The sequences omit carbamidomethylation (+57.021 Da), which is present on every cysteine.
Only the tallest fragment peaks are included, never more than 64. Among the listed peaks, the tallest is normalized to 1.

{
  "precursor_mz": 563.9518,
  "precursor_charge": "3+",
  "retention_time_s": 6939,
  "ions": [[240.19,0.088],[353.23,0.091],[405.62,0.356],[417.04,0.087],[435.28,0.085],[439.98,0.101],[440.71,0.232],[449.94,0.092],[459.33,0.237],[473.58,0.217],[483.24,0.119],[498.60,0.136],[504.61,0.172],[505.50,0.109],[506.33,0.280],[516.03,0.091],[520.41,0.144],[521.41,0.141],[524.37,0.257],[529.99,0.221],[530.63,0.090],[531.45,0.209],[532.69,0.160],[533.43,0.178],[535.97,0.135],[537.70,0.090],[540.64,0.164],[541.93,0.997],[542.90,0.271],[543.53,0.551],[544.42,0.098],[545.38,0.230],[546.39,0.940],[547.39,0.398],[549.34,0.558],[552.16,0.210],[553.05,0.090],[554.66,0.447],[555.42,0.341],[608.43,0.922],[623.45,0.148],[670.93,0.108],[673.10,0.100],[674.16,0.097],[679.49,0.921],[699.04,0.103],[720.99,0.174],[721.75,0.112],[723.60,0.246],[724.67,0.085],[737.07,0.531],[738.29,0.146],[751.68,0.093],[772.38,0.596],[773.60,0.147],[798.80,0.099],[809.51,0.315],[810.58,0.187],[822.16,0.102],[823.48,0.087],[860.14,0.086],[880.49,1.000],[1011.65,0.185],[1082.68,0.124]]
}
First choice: (+43.01)-ARFIYDAMAYQVAK
ID confidence: 0.70
Close rivals: other - 0.30
Neutral mass: 1688.834 Da
Explained peaks: b7 880.49, b9(2+) 541.93, y5 608.43, y6 679.49, b13(2+) 772.38, b12(2+) 737.07, y7(2+) or b6(2+) 405.62, b6 809.51, b8(2+) 506.33, b4 531.45, b8 1011.65, b10(2+) 623.45, b9 1082.68

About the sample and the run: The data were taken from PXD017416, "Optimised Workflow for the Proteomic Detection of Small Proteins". The sample analysed here came from Bacillus subtilis subsp. subtilis str. 168. Sample details: strain: 168 trp+; material: cells; extract: Lys-C digest; method: LTQ Orbitrap Elite, CID. Dissociation method: CID. Expect fragment mass errors of up to 0.5 m/z.